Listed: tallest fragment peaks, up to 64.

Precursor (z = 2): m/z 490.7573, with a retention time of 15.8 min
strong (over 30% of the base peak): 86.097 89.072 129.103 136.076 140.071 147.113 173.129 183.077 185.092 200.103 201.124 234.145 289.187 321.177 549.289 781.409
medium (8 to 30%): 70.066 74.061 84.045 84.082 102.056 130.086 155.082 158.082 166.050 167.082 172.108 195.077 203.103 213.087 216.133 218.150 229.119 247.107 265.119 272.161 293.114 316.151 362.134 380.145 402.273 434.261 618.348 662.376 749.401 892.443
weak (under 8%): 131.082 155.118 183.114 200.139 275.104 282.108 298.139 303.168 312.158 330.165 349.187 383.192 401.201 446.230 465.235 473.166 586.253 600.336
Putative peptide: AQYESLAAK
Match probability: 80%
Not ruled out: AQYESIAAK [20%]
I/L variants: identical fragment masses.
Observed mass: 979.500 Da
Peak identities for the leading candidate: Imm-E-18 84.045, Imm-K-17 84.082, Imm-L/I 86.097, Imm-E 102.056, y1-18 129.103, y1-17 130.086, Imm-Y 136.076, y1 147.113, a2 172.108, b2-17 183.077, b2 200.103, y2-18 200.139, y2-17 201.124, y2 218.150, y3-17 272.161, y3 289.187, internal ESL-18 312.158, internal ESL 330.165, internal YES-18 362.134, internal YES 380.145, internal ESLA 401.201, y4 402.273, y8-18^2+ 446.230, y6-18 600.336, y6 618.348, y7 781.409, y8-17 892.443
Probable co-eluting peptide: ETSLDISSK [z=2] - y2 234.145, y3 321.177, y4 434.261, y5 549.289, y6 662.376, y7 749.401

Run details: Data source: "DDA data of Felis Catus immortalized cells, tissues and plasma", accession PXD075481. organism=Felis catus. The sample: material: brain tissue; health: healthy. Digest: trypsin. Spectra from Q Exactive HF, fragmentation method HCD.